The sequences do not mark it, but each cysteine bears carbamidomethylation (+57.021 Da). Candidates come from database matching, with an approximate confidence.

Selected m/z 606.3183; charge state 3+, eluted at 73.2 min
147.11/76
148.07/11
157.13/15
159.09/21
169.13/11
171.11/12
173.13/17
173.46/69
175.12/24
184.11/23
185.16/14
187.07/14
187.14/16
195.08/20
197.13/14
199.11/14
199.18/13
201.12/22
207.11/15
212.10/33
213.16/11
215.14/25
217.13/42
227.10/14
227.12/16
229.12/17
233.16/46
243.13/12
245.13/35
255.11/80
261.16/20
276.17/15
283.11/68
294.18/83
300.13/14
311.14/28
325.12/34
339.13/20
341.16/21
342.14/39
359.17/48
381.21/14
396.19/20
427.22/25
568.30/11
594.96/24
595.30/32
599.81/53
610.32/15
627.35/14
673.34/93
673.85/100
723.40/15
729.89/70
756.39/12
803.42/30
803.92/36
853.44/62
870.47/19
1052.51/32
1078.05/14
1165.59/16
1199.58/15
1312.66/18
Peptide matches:
1. NPFLFGSNRFETLFK, 90%
Elemental formula: C87H125N21O22; Calculated monoisotopic mass: 1815.9308 Da; Cleavages seen: 7 of 14; Measured neutral mass: 1815.933 Da
Marked peaks:
147.11/76 [y1]
148.07/11 [?]
157.13/15 [?]
159.09/21 [?]
169.13/11 [?]
171.11/12 [?]
173.13/17 [?]
173.46/69 [?]
175.12/24 [?]
184.11/23 [a2]
185.16/14 [?]
187.07/14 [?]
187.14/16 [?]
195.08/20 [b2-NH3]
197.13/14 [?]
199.11/14 [?]
199.18/13 [?]
201.12/22 [?]
207.11/15 [?]
212.10/33 [b2]
213.16/11 [?]
215.14/25 [?]
217.13/42 [?]
227.10/14 [?]
227.12/16 [?]
229.12/17 [?]
233.16/46 [?]
243.13/12 [?]
245.13/35 [?]
255.11/80 [?]
261.16/20 [?]
276.17/15 [y2-H2O]
283.11/68 [?]
294.18/83 [y2]
300.13/14 [?]
311.14/28 [?]
325.12/34 [?]
339.13/20 [?]
341.16/21 [b3-H2O]
342.14/39 [b3-NH3]
359.17/48 [b3]
381.21/14 [?]
396.19/20 [?]
427.22/25 [?]
568.30/11 [y14+++]
594.96/24 [?]
595.30/32 [?]
599.81/53 [y10++]
610.32/15 [?]
627.35/14 [?]
673.34/93 [y11++]
673.85/100 [y11++ M+1]
723.40/15 [?]
729.89/70 [y12++]
756.39/12 [?]
803.42/30 [y13++]
803.92/36 [y13++ M+1]
853.44/62 [?]
870.47/19 [?]
1052.51/32 [?]
1078.05/14 [?]
1165.59/16 [?]
1199.58/15 [?]
1312.66/18 [?]

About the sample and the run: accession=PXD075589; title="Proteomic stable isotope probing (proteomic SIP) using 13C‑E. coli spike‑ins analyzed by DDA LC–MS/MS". Digestion was done with trypsin. Setup: Orbitrap Fusion, HCD.